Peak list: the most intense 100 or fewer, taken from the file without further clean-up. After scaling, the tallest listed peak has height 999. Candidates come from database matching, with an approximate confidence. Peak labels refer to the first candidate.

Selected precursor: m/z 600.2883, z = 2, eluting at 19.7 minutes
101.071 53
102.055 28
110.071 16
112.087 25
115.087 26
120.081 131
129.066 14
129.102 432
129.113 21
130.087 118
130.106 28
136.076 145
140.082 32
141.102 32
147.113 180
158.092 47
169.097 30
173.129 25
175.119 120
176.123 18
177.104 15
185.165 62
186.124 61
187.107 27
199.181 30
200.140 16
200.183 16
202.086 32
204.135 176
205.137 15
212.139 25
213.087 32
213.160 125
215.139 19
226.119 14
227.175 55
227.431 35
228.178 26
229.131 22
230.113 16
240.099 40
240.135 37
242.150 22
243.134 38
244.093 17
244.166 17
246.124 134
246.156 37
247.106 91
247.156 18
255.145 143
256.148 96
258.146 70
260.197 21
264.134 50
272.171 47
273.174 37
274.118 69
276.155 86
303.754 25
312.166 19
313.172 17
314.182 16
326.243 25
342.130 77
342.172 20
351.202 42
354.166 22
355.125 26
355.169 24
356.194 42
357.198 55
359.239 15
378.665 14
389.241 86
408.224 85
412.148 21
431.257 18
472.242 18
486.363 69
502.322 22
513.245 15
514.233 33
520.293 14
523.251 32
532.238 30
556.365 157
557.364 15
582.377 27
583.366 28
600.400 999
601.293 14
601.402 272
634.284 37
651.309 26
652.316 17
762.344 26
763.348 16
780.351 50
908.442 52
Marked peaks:
y1	147.11
y2	204.14
y3	351.20
y4	408.22
y5	523.25
y6	651.31
y7	780.35
y8	908.44
y1-H2O	129.10
y1-NH3	130.09
y2-H2O	186.12
y2-NH3	187.11
y6-NH3	634.28
y7-H2O	762.34
b2-H2O	274.12
b4-NH3	532.24
a1	101.07
a2	264.13
imm(E)	102.06
imm(F)	120.08
imm(Y)	136.08
y1-H2O iso1	130.11
y2 iso1	205.14
y6 iso1	652.32
y7-H2O iso1	763.35
Best candidate: QYKEQDGFGK
Certainty: 99%
Could also be: none close
Formula: C53H78N14O18
Share of listed intensity explained: 32%
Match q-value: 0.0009
Observed mass: 1198.562 Da
Order not fixed by the main ion series: Q1-Y2

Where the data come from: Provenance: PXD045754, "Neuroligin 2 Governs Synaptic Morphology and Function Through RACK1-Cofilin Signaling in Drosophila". Sample source (organism): Drosophila melanogaster. Conditions of this sample: extract: affinity pull-down. Digestion was done with trypsin. The instrument in this experiment was Q Exactive; ions were fragmented by HCD.